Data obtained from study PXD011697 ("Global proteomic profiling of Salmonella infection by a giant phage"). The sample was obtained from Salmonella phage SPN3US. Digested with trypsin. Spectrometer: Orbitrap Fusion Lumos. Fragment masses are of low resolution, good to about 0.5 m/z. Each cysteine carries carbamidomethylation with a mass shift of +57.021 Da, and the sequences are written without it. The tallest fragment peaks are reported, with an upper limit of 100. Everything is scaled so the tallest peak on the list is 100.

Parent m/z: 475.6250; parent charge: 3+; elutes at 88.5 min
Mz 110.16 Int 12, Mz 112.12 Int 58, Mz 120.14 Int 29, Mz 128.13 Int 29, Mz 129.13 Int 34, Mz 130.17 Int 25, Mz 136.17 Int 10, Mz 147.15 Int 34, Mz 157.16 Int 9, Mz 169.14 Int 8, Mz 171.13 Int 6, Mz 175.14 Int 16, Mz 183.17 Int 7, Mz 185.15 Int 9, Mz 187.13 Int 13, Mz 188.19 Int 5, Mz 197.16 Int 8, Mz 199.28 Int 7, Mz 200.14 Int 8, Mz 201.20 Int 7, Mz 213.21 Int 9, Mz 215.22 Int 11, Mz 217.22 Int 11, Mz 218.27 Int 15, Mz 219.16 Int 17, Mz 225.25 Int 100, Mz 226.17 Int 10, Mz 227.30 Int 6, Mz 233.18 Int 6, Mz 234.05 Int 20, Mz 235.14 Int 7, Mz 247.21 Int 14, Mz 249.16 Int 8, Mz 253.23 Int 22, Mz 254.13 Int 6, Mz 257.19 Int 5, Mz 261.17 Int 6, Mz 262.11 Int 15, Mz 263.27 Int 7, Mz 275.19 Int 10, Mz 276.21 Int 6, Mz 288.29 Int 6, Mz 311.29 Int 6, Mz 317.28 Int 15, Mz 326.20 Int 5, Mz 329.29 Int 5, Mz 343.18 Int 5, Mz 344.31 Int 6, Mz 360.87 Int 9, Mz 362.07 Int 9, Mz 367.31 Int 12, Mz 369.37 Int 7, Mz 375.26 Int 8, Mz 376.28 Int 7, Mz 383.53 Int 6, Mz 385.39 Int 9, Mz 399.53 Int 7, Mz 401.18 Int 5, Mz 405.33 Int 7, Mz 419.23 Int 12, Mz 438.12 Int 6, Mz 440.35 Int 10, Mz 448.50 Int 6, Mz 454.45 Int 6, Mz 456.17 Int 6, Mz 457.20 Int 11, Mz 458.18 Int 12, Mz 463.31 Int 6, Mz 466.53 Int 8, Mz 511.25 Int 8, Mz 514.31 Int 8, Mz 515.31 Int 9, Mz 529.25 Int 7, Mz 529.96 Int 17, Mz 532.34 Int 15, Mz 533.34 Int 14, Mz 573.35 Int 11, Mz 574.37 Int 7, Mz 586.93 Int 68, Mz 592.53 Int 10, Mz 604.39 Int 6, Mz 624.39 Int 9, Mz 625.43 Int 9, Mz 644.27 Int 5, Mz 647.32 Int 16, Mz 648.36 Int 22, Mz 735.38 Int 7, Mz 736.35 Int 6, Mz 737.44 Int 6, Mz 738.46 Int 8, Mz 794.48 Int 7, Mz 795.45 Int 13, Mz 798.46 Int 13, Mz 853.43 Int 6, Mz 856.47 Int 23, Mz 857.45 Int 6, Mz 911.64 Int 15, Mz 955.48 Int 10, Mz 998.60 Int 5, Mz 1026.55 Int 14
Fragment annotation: y1 (147.15) | y2 (218.27) | y3 (317.28) | y5 (529.25) | y6++ (343.18) | y7 (798.46) | y8 (911.64) | y9++ (529.96) | y10++ (586.93) | b2 (253.23) | b3 (367.31) | b4 (514.31) | b10++ (604.39) | y1-H2O (129.13) | y2-H2O (200.14) | a1 (112.12) | a2 (225.25) | imm F (120.14)
Suggested sequence: [Delta:H(2)C(2)]-LINFLLRPDVAK
Posterior probability: 85%
Close rivals: none
PTMs: an acetaldehyde adduct on the N-terminus; Calculated monoisotopic mass: 1423.8551 Da; Precursor error: -1.4 ppm; Explained intensity: 38%; Backbone bonds with an ion: 9 of 11; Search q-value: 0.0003; Precursor neutral mass: 1423.853 Da